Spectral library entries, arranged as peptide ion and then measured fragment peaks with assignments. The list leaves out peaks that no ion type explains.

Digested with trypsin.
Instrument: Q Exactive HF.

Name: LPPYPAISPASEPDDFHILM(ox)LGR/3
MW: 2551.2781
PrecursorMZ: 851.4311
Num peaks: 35
120.08 83 imm. F
136.08 100 imm. Y
175.12 29 y(1)
183.15 78 a(2)
211.14 77 b(2)
232.14 25 y(2)
238.12 24 y(4)-NH3²⁺
256.13 40 int. SPA
282.18 47 int. PAI
308.20 31 b(3)
328.11 23 int. PDD
351.20 27 y(6)-NH3²⁺
358.17 69 int. PPY
369.21 47 int. PAIS
385.17 20 int. PASE
429.21 17 int. PYPA
443.26 33 a(4)
471.26 20 b(4)
492.26 18 y(4)
526.27 22 int. PPYPA
541.35 57 y(5)-CH4SO
605.34 44 y(5)
612.24 17 int. PDDFH
639.35 27 b(6)
654.43 49 y(6)-CH4SO
665.33 22 y(11)²⁺
718.43 23 y(6)
791.49 26 y(7)-CH4SO
938.55 33 y(8)-CH4SO
1002.55 17 y(8)
1053.58 17 y(9)-CH4SO
1265.65 43 y(11)-CH4SO
1329.65 43 y(11)
1649.82 25 y(15)-CH4SO
1736.85 19 y(16)-CH4SO
Conf.: very strong

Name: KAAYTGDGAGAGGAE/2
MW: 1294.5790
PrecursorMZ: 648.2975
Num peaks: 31
129.07 18 int. GA
130.05 25 y(1)-H2O
136.08 27 imm. Y
148.06 100 y(1)
186.09 35 int. GAG
201.09 10 y(2)-H2O
219.10 46 y(2)
243.11 5 int. GAGG
253.17 6 b(3)-H2O
257.12 7 int. GAGA
271.18 8 b(3)
276.12 5 y(3)
315.13 6 y(4)-H2O
333.14 9 y(4)
336.15 4 int. AYT
406.25 5 a(4)
434.24 8 b(4)
446.71 6 b(10)²⁺
461.19 5 y(6)
502.23 5 b(12)-NH3²⁺
592.30 4 b(6)
707.33 9 b(7)
746.33 6 b(8)-H2O
764.35 14 b(8)
835.39 13 b(9)
874.41 10 b(10)-H2O
892.42 39 b(10)
935.46 5 a(11)
963.45 7 b(11)
1059.50 5 b(13)-H2O
1077.49 12 b(13)
Conf.: very strong

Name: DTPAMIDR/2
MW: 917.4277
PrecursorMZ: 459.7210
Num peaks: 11
129.11 9 imm. R
157.11 10 y(1)-H2O
158.09 9 y(1)-NH3
175.12 100 y(1)
189.09 20 a(2)
199.07 14 b(2)-H2O
217.08 10 b(2)
403.23 9 y(3)
534.27 40 y(4)
605.31 57 y(5)
702.37 40 y(6)
Conf.: very strong